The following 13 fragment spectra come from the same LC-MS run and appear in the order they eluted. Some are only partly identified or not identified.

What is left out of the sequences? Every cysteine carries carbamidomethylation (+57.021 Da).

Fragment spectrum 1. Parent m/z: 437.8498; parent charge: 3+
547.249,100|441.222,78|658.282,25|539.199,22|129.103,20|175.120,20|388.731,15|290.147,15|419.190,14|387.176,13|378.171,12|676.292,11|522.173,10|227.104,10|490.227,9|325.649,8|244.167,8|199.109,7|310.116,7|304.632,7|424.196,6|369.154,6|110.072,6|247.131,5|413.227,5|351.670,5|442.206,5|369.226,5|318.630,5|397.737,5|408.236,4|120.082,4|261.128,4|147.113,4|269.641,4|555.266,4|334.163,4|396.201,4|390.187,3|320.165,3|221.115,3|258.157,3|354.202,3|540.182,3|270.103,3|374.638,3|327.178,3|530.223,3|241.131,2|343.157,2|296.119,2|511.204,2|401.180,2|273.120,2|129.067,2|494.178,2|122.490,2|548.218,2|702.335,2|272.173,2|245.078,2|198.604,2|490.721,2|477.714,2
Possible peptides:
  TRS[+79.9663]NPEGAEDR	0.98
Calculated monoisotopic mass: 1310.5252 Da
Ions assigned:
  129.07 internal-GA
  175.12 y1
  199.11 internal-PE-CO
  221.12 b4-H3PO4++
  227.10 internal-PE
  241.13 b2-NH3
  245.08 internal-ED
  258.16 b2
  269.64 b5-H3PO4++
  270.10 b4++
  273.12 y2-NH3
  290.15 y2
  310.12 b5-NH3++
  318.63 b5++
  327.18 b3-H3PO4
  334.16 b6-H3PO4++
  374.64 b6-NH3++
  378.17 y7-H2O++
  387.18 y7++
  401.18 y3-H2O
  419.19 y3
  441.22 b4-H3PO4
  490.23 y4
  511.20 a4
  522.17 b4-NH3
  530.22 y5-NH3
  539.20 b4
  547.25 y5
  658.28 y6-H2O
  676.29 y6

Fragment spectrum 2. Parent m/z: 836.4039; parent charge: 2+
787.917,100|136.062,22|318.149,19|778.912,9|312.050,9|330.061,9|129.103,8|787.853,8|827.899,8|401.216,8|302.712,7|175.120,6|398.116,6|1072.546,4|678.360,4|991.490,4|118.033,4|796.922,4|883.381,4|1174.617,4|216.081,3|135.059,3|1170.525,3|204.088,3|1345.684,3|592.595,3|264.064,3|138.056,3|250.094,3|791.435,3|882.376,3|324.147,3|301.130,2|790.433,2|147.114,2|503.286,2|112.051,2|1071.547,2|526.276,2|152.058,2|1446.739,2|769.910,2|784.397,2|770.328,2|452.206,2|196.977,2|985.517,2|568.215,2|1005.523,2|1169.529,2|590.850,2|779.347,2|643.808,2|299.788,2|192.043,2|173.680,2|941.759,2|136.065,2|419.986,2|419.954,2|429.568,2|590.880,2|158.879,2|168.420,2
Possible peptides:
  KTSSVSSISQVS[+79.9663]PER	0.90
Calculated monoisotopic mass: 1670.7876 Da
Ions assigned:
  175.12 y1
  401.22 y3
  503.29 b5
  568.22 y4
  784.40 y7-H3PO4
  790.43 b8
  827.90 prec-NH3++
  882.38 y7
  1005.52 b10
  1071.55 y10-H3PO4
  1169.53 y10

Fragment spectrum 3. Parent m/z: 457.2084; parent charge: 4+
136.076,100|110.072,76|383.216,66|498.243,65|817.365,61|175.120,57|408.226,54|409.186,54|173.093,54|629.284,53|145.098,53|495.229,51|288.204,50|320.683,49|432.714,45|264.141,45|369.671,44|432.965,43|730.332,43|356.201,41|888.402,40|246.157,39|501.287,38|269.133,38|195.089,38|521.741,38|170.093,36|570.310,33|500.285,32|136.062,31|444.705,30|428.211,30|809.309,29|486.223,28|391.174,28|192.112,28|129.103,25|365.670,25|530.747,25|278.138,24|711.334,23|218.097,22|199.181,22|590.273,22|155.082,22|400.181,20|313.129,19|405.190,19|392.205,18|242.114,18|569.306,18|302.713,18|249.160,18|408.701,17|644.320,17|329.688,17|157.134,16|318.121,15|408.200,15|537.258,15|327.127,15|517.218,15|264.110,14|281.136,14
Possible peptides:
  HGS[+79.9663]KYLATASTMDHAR	0.98
Calculated monoisotopic mass: 1824.7978 Da
Ions assigned:
  110.07 immonium H
  136.08 immonium Y
  145.10 internal-AT-CO
  155.08 internal-AT-H2O
  173.09 internal-AT
  175.12 y1
  192.11 y3++
  195.09 b2
  246.16 y2
  264.11 b3-H3PO4
  278.14 b5-H3PO4++
  318.12 b5-H2O++
  327.13 b5++
  365.67 y6++
  383.22 y3
  392.21 b4-H3PO4
  400.18 y7-H2O++
  409.19 y7++
  432.71 prec-H3PO4++++
  432.97 prec-H3PO4++++ M+1
  444.71 y8++
  486.22 y9-H2O++
  495.23 y9++
  498.24 y4
  521.74 y10-H2O++
  530.75 y10++
  629.28 y5
  730.33 y6
  817.37 y7
  888.40 y8

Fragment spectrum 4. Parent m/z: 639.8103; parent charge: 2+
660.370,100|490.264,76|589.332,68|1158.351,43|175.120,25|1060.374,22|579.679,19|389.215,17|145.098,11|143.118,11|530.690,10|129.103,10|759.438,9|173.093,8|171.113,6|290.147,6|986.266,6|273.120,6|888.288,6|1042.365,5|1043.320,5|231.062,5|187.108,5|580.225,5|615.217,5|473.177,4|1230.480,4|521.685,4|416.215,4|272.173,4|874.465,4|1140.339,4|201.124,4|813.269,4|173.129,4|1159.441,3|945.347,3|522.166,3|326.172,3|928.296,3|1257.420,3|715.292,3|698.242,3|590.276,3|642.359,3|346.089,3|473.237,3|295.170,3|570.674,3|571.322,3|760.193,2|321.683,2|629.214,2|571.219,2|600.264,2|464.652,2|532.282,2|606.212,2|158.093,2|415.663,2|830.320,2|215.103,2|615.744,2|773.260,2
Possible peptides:
  VPEVVQTSS[+79.9663]PR	0.20
  VPEVVQT[+79.9663]SSPR	0.20
  VPEVVQTS[+79.9663]SPR	0.15
Ions assigned under the best match:
  158.09 y1-NH3
  175.12 y1
  272.17 y2
  326.17 b3
  590.28 y10++

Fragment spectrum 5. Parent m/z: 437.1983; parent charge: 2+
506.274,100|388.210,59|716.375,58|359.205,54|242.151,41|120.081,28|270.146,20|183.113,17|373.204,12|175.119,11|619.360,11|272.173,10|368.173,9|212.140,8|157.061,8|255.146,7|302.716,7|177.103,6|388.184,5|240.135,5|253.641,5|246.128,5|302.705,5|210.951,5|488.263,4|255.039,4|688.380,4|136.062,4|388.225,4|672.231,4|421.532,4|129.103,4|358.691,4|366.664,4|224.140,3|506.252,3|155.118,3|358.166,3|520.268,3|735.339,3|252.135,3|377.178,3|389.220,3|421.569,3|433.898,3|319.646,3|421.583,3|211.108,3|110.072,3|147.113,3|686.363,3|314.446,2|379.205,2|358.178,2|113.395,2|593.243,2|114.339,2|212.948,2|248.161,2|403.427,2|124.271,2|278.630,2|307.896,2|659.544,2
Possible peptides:
  SS[+79.9663]LFSPR	0.85
  S[+79.9663]SLFSPR	0.10
Calculated monoisotopic mass: 872.3793 Da
Ions assigned under the best match:
  120.08 immonium F
  157.06 b2-H3PO4
  175.12 y1
  253.64 y4++
  255.04 b2
  255.15 y2-NH3
  270.15 b3-H3PO4
  272.17 y2
  359.21 y3
  388.21 prec-H3PO4++
  488.26 y4-H2O
  506.27 y4
  619.36 y5
  688.38 y6-H3PO4

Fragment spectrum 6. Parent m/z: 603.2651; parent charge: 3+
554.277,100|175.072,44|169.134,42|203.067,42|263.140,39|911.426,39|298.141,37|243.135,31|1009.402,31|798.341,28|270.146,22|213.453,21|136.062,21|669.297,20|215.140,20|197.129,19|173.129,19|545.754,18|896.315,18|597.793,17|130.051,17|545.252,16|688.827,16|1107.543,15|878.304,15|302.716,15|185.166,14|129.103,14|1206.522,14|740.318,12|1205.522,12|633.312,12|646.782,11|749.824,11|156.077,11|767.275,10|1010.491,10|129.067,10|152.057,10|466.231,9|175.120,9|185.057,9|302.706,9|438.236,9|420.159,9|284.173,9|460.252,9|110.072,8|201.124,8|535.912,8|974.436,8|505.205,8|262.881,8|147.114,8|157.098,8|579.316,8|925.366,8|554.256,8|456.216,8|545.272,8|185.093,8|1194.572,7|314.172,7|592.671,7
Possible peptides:
  DSLEASPVLEDNSS[+79.9663]HK	0.50
  DSLEASPVLEDNS[+79.9663]SHK	0.50
Ions assigned under the best match:
  110.07 immonium H
  129.10 y1-H2O
  147.11 y1
  157.10 internal-SP-CO
  169.13 internal-PV-CO
  173.13 internal-SL-CO
  175.07 a2
  185.06 b2-H2O
  185.09 internal-SP
  197.13 internal-PV
  201.12 internal-SL
  203.07 b2
  215.14 internal-LE-CO
  243.14 internal-LE
  284.17 y2
  298.14 b3-H2O
  314.17 internal-LEA
  456.22 y8-H3PO4++
  505.21 y8++
  535.91 y14+++
  597.79 y11-H3PO4++
  633.31 y12-H3PO4++
  646.78 y11++
  669.30 y6-H3PO4
  767.28 y6
  798.34 y7-H3PO4
  878.30 y7-H2O
  896.32 y7
  911.43 y8-H3PO4
  1009.40 y8
  1010.49 y9-H3PO4
  1107.54 y10-H3PO4
  1194.57 y11-H3PO4
  1205.52 y10
  1206.52 y10 M+1

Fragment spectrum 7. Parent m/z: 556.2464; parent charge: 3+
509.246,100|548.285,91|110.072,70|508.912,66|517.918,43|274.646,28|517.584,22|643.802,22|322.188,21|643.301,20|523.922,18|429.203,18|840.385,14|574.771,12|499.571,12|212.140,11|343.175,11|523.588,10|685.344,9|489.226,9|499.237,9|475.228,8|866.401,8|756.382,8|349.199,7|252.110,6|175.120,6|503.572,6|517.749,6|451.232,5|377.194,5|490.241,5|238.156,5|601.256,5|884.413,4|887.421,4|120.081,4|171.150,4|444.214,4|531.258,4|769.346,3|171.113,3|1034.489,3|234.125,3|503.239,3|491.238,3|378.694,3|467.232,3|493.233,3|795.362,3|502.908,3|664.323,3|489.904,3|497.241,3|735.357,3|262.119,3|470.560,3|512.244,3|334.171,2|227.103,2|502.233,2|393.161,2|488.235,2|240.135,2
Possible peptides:
  T[+79.9663]SIHNFMAHPEFR	0.50
  TS[+79.9663]IHNFMAHPEFR	0.50
Ions assigned under the best match:
  110.07 immonium H
  120.08 immonium F
  175.12 y1
  227.10 internal-PE
  234.13 internal-NF-CO
  252.11 internal-HN
  262.12 internal-NF
  274.65 y4++
  322.19 y2
  334.17 y5-H2O++
  343.18 y5++
  378.69 y6++
  393.16 internal-NFM
  429.20 y10+++
  444.21 y7++
  451.23 y3
  517.75 y8++
  523.59 prec-H3PO4+++
  523.92 prec-H3PO4+++ M+1
  531.26 y4-NH3
  548.29 y4
  574.77 y9++
  643.30 y10++
  643.80 y10++ M+1
  685.34 y5
  756.38 y6
  884.41 b8-H3PO4
  887.42 y7
  1034.49 y8

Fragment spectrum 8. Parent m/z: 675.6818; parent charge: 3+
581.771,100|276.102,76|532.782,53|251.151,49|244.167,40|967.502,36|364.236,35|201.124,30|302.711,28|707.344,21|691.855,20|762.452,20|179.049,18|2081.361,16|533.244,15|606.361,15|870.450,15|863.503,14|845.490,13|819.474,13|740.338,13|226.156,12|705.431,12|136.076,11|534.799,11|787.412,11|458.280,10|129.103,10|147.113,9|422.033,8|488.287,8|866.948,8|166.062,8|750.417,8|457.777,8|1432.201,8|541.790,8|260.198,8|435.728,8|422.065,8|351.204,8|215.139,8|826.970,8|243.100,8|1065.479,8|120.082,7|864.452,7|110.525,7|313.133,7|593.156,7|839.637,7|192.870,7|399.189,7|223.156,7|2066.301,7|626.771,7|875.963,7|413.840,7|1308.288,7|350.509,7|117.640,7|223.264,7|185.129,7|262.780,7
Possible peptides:
  LHIIEVGTPPT[+79.9663]GNQPFPK	0.99
Calculated monoisotopic mass: 2024.0132 Da
Ions assigned:
  120.08 immonium F
  129.10 y1-H2O
  147.11 y1
  223.16 a2
  226.16 y2-H2O
  244.17 y2
  251.15 b2
  364.24 b3
  435.73 y8-H3PO4++
  488.29 y4
  532.78 y10-H3PO4++
  533.24 y9++
  581.77 y10++
  606.36 b5
  705.43 b6
  762.45 b7
  787.41 y7
  845.49 b8-H2O
  863.50 b8
  870.45 y8-H3PO4
  967.50 y9-H3PO4
  1065.48 y9

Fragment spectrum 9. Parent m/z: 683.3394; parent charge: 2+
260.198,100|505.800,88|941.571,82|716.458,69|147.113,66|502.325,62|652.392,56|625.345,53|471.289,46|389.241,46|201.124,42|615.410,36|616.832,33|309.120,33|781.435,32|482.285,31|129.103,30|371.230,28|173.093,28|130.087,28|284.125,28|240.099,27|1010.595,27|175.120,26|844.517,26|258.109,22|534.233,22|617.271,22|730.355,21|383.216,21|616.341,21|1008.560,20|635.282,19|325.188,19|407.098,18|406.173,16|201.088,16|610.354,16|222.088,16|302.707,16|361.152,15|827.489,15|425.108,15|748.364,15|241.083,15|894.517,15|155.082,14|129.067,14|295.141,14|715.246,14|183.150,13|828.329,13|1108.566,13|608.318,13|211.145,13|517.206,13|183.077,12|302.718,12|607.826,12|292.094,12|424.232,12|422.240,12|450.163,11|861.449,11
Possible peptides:
  EQS[+79.9663]PQTLLELK	0.99
Calculated monoisotopic mass: 1364.6589 Da
Ions assigned:
  129.10 y1-H2O
  130.09 y1-NH3
  147.11 y1
  240.10 b2-H2O
  241.08 b2-NH3
  258.11 b2
  260.20 y2
  371.23 y3-H2O
  389.24 y3
  407.10 b3-H2O
  425.11 b3
  471.29 y8++
  502.33 y4
  505.80 y9-H3PO4++
  615.41 y5
  716.46 y6
  827.49 y7-NH3
  844.52 y7
  941.57 y8
  1010.60 y9-H3PO4
  1108.57 y9

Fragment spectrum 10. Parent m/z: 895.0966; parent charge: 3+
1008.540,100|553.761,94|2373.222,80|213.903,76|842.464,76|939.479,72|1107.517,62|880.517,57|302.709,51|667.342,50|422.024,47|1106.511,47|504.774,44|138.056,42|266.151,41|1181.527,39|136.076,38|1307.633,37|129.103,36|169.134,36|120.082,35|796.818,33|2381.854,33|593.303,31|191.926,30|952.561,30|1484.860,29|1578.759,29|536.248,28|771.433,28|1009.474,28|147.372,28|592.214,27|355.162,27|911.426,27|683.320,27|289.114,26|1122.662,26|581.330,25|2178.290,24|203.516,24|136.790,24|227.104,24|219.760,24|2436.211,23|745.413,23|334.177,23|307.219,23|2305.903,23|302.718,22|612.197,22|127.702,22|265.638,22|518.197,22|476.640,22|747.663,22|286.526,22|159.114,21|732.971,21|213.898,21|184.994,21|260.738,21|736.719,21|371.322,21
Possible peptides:
  SNSPPALGPEACPVSLPS[+79.9663]PPEASTLK	0.90
Calculated monoisotopic mass: 2682.2612 Da
Ions assigned:
  129.10 y1-H2O
  266.15 internal-PPA
  289.11 b3
  355.16 internal-GPEA
  504.77 y10-H3PO4++
  536.25 b6-H2O
  553.76 y10++
  667.34 b7
  745.41 y7
  842.46 y8
  1008.54 y10-H3PO4
  1106.51 y10
  1107.52 y10 M+1
  1181.53 b12

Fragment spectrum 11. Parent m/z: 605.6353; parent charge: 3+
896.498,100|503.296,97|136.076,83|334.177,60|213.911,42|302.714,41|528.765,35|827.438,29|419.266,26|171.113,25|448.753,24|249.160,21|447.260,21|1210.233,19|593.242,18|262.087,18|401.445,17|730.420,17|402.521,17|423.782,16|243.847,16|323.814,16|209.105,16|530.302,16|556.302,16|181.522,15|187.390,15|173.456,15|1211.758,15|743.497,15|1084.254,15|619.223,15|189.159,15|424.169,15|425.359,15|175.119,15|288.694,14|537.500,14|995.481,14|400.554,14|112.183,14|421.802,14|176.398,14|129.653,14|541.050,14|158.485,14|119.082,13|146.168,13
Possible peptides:
  LGYILTCPS[+79.9663]NLGTGLR	0.99
Calculated monoisotopic mass: 1813.8798 Da
Ions assigned:
  136.08 immonium Y
  171.11 b2
  175.12 y1
  262.09 internal-TC
  334.18 b3
  419.27 a4
  447.26 b4
  448.75 y9-H3PO4++
  503.30 y5
  528.77 y10-H3PO4++
  730.42 y7
  896.50 y9-H3PO4

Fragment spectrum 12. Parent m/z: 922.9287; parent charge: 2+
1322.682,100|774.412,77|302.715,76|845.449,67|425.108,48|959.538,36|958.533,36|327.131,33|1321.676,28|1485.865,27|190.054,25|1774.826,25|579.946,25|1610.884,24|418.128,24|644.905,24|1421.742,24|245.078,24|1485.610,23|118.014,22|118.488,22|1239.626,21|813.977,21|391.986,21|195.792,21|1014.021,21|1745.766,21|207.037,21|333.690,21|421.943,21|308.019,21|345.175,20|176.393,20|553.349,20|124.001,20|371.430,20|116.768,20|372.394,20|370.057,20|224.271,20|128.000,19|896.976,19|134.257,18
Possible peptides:
  S[+79.9663]QEVTDFLAPLQSSSR	0.90
Calculated monoisotopic mass: 1843.8353 Da
Ions assigned:
  327.13 b3-H3PO4
  425.11 b3
  774.41 y7
  845.45 y8
  958.53 y9
  959.54 y9 M+1
  1321.68 y12

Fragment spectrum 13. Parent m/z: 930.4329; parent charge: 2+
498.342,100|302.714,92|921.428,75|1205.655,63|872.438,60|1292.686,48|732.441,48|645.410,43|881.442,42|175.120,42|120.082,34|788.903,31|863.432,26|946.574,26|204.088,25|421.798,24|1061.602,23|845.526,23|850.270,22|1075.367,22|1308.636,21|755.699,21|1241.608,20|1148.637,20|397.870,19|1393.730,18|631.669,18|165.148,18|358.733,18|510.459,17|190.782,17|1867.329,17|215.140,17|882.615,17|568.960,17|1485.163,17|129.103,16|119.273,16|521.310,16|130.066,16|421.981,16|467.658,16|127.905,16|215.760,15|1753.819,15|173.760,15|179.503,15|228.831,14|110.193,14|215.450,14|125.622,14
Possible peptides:
  QGS[+79.9663]NTSGSDTLSFPLLR	0.95
Calculated monoisotopic mass: 1858.8462 Da
Ions assigned:
  120.08 immonium F
  175.12 y1
  215.14 internal-TL
  498.34 y4
  645.41 y5
  732.44 y6
  788.90 y15-H3PO4++
  845.53 y7
  881.44 prec-H3PO4++
  921.43 prec-H2O++
  946.57 y8
  1061.60 y9
  1148.64 y10
  1205.66 y11
  1292.69 y12
  1393.73 y13

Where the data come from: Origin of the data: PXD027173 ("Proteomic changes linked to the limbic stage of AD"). Taxon: Homo sapiens. The digest was prepared with trypsin. Precursors were fragmented using HCD; instrument: Q Exactive HF.